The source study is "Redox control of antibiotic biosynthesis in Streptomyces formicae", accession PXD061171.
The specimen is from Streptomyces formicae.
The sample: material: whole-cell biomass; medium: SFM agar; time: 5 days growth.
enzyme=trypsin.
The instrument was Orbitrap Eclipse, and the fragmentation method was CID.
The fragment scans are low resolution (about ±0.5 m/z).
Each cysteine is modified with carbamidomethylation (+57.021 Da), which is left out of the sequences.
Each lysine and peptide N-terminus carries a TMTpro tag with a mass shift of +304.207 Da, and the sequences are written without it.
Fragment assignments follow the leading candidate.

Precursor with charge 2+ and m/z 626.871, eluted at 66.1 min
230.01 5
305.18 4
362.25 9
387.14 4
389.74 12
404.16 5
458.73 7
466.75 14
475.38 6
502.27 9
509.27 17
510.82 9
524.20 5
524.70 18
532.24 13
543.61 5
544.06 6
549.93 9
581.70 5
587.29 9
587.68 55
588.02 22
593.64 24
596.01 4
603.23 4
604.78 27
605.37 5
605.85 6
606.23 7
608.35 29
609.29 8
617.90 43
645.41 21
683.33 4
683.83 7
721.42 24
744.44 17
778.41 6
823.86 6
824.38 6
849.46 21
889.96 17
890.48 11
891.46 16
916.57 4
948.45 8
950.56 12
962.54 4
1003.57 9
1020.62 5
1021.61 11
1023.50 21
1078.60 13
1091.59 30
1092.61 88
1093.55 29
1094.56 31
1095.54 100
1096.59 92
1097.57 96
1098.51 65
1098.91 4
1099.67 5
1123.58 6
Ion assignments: 617.90 -> precursor-H2O++, 608.35 -> b3, 721.42 -> b4, 849.46 -> b6, 645.41 -> y7, 509.27 -> b2, 744.44 -> y8, 891.46 -> y9, 532.24 -> y6, 1078.60 -> b9, 950.56 -> b7, 1021.61 -> b8, 1003.57 -> b8-H2O, 362.25 -> b1, 609.29 -> b3 13C, 778.41 -> b5, 475.38 -> y5, 404.16 -> y4, 387.14 -> y4-NH3
Candidates, best first:
* GFVLGATAGR | 80%
* GFVIGATAGR | 20%
The I/L forms fit the peaks equally well.
Measured neutral mass: 1251.727 Da